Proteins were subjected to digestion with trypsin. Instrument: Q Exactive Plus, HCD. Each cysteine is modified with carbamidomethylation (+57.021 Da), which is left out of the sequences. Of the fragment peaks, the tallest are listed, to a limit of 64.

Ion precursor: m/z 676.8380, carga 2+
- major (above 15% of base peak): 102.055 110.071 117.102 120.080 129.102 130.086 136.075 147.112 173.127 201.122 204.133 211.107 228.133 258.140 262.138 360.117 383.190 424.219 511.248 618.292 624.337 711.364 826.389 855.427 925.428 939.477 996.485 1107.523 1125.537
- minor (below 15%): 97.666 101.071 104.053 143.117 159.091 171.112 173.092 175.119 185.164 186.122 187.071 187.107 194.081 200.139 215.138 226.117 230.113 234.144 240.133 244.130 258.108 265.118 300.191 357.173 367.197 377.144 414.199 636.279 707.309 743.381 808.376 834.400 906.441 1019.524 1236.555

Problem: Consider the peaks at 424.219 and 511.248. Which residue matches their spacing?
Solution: The gap amounts to 87.029; the matching residue is serine (S) at residue mass 87.032.

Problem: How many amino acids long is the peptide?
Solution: The peptide has 13 residues.

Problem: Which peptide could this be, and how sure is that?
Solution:
- VQEGIDSLSGYGK, 0.99

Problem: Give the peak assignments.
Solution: 101.071 is imm Q; 102.055 is imm E; 129.102 is y(1)-H2O; 130.086 is y(1)-NH3; 136.075 is imm Y; 143.117 is internal GI-CO; 147.112 is y(1); 171.112 is internal GI; 173.127 is internal SL-CO; 186.122 is y(2)-H2O; 187.071 is internal EG; 187.107 is y(2)-NH3; 200.139 is a(2); 201.122 is internal SL; 204.133 is y(2); 211.107 is b(2)-NH3; 228.133 is b(2); 230.113 is internal QE-CO; 258.108 is internal QE; 357.173 is b(3); 367.197 is y(3); 414.199 is b(4); 424.219 is y(4); 511.248 is y(5); 618.292 is y(12)-H2O^2+; 624.337 is y(6); 711.364 is y(7); 808.376 is y(8)-H2O; 826.389 is y(8); 939.477 is y(9); 996.485 is y(10); 1107.523 is y(11)-H2O; 1125.537 is y(11); 1236.555 is y(12)-NH3

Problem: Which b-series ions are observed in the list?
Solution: b2, b3 and b4.

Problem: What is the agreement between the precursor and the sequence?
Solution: Theory gives m/z 676.8383; the error is then -0.4 ppm.